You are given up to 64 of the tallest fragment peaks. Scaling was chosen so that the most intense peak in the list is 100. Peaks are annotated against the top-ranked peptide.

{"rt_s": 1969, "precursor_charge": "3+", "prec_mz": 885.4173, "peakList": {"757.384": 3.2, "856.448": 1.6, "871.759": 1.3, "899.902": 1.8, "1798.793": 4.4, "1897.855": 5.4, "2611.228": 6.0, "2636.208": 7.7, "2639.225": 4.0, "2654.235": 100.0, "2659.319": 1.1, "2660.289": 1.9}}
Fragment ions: 757.38 [y7] | 856.45 [y8] | 899.90 [b16 2+] | 1798.79 [b16] | 1897.86 [b17] | 2654.24 [prec]
Possible peptides:
1. (+43.01)-GSSDRYFQSDNAADKLVPEGIEGR (unlikely)
Measured neutral mass: 2653.230 Da

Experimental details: The study covers Saccharomyces cerevisiae and Escherichia coli str. K-12 substr. W3110. Recorded for this sample: extract: newly synthesised protein eluate (amino acid-blocked streptavidin beads). The peptides come from proteins digested with trypsin. Source instrument: Bruker Daltonics timsTOF series.